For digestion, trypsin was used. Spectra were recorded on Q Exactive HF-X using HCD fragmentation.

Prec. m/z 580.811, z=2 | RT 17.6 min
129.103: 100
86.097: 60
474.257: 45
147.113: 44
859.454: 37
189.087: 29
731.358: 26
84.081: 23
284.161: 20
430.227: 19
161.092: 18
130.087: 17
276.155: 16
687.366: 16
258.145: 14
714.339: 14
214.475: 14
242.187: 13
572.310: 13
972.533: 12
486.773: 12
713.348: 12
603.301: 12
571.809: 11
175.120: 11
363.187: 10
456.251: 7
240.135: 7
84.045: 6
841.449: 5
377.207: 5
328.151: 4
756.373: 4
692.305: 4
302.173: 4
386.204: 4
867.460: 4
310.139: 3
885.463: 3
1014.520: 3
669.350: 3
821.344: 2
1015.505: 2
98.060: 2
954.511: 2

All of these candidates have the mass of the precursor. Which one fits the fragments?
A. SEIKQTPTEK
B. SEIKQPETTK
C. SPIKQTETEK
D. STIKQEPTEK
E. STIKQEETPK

STIKQEPTEK, candidate D. Tally of matched b and y ions: 7 for A, 2 for B, 5 for C, 15 for D and 12 for E.

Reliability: 0.99
Peak labels: imm E-H2O 84.045 | imm K-NH3 84.081 | imm L/I 86.097 | y1-H2O 129.103 | y1-NH3 130.087 | y1 147.113 | a2 161.092 | b2 189.087 | int IK 242.187 | y2-H2O 258.145 | y2 276.155 | b3-H2O 284.161 | b3 302.173 | int EPT-H2O 310.139 | int EPT 328.151 | y3 377.207 | int KQE 386.204 | y7 2+ 430.227 | y4-H2O 456.251 | y4 474.257 | y8 2+ 486.773 | p-H2O 2+ 571.809 | p-H2O 2+ 13C 572.310 | y5 603.301 | b6-H2O 669.350 | b6 687.366 | y6-H2O 713.348 | y6-NH3 714.339 | y6 731.358 | y7-H2O 841.449 | y7 859.454 | b8-H2O 867.460 | b8 885.463 | y8 972.533 | b9 1014.520